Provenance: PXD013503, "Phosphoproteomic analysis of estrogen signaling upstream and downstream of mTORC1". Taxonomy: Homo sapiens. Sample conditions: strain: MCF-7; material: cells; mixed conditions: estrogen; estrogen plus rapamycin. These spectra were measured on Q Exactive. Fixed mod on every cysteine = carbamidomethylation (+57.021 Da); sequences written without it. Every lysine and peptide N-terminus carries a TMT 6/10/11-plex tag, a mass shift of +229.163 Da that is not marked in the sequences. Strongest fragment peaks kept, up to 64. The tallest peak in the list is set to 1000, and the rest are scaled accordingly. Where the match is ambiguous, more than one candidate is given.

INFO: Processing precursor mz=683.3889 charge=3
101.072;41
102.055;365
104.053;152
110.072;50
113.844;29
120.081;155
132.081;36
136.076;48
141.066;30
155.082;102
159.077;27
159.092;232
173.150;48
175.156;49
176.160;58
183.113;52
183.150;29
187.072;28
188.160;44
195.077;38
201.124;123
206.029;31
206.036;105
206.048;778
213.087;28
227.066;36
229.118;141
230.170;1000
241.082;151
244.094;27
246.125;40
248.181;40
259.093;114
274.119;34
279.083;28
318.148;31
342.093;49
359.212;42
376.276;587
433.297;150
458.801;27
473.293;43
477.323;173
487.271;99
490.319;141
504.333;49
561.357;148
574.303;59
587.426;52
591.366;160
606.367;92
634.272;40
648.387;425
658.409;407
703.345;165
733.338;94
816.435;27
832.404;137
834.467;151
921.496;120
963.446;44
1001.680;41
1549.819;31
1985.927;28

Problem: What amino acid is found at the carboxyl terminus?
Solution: K, that is, lysine.

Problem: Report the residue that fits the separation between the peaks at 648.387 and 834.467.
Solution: For a gap of 186.080, the match is tryptophan (W), with residue mass 186.079.

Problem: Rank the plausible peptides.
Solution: KLS(ph)FLSWGTNK (0.99)

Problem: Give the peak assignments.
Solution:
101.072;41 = unassigned
102.055;365 = unassigned
104.053;152 = unassigned
110.072;50 = unassigned
113.844;29 = unassigned
120.081;155 = imm(F)
132.081;36 = unassigned
136.076;48 = unassigned
141.066;30 = unassigned
155.082;102 = unassigned
159.077;27 = unassigned
159.092;232 = imm(W)
173.150;48 = unassigned
175.156;49 = unassigned
176.160;58 = unassigned
183.113;52 = unassigned
183.150;29 = unassigned
187.072;28 = unassigned
188.160;44 = unassigned
195.077;38 = unassigned
201.124;123 = unassigned
206.029;31 = unassigned
206.036;105 = unassigned
206.048;778 = unassigned
213.087;28 = unassigned
227.066;36 = unassigned
229.118;141 = unassigned
230.170;1000 = tag ion
241.082;151 = unassigned
244.094;27 = unassigned
246.125;40 = unassigned
248.181;40 = unassigned
259.093;114 = unassigned
274.119;34 = unassigned
279.083;28 = unassigned
318.148;31 = unassigned
342.093;49 = unassigned
359.212;42 = unassigned
376.276;587 = y1
433.297;150 = unassigned
458.801;27 = b4-H3PO4 2+
473.293;43 = y2-NH3
477.323;173 = unassigned
487.271;99 = unassigned
490.319;141 = y2
504.333;49 = unassigned
561.357;148 = unassigned
574.303;59 = unassigned
587.426;52 = b1
591.366;160 = y3
606.367;92 = unassigned
634.272;40 = unassigned
648.387;425 = y4
658.409;407 = unassigned
703.345;165 = unassigned
733.338;94 = unassigned
816.435;27 = unassigned
832.404;137 = unassigned
834.467;151 = y5
921.496;120 = y6
963.446;44 = unassigned
1001.680;41 = unassigned
1549.819;31 = unassigned
1985.927;28 = unassigned

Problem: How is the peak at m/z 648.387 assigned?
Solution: The signal at m/z 648.387 is annotated y4: the last 4 residues (GTNK), charge 1+.

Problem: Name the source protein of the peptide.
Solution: Putative rhophilin-2-like protein RHPN2P1 (RHPN2P1, A8MT19), residues 534 to 544; the same sequence is also encoded elsewhere (other genes: 1).

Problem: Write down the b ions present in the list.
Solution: b1.